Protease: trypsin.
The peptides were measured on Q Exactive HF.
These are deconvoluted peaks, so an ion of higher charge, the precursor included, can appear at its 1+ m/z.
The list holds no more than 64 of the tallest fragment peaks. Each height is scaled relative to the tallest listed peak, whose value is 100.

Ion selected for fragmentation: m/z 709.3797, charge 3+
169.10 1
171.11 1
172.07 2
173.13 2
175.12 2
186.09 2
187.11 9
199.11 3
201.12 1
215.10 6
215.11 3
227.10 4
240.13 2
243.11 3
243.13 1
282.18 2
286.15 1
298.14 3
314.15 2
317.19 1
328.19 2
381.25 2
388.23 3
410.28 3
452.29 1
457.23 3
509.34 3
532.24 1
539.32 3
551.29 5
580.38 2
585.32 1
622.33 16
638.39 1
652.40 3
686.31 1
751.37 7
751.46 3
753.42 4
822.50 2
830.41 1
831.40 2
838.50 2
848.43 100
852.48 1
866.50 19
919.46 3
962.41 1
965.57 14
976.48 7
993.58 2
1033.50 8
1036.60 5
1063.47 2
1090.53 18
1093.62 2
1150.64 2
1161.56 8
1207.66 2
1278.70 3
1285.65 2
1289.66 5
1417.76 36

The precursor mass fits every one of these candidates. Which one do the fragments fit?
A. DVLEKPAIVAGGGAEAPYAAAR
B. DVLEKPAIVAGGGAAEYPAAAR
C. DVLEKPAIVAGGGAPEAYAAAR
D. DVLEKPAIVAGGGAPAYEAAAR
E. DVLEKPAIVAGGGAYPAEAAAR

Option C. Tally of matched b and y ions: 22 for A, 21 for B, 24 for C, 22 for D and 21 for E.

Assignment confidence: 99%
Identified fragments: 169.10 int(PA); 171.11 int(VA); 172.07 int(GGG); 175.12 y1; 186.09 int(AGG); 187.11 a2; 199.11 int(PE-CO); 215.10 b2; 227.10 int(PE); 243.11 int(AGGG); 243.13 int(LE); 282.18 int(PAI); 298.14 int(APE); 317.19 y3; 328.19 b3; 381.25 int(PAIV); 388.23 y4; 410.28 int(KPAI); 452.29 int(PAIVA); 457.23 b4; 532.24 int(PEAYA); 551.29 y5; 585.32 b5; 622.33 y6; 751.37 y7; 753.42 b7; 830.41 y8-H2O; 831.40 y8-NH3; 838.50 a8; 848.43 y8; 866.50 b8; 919.46 y9; 965.57 b9; 976.48 y10; 1033.50 y11; 1036.60 b10; 1090.53 y12; 1093.62 b11; 1150.64 b12; 1161.56 y13; 1207.66 b13; 1278.70 b14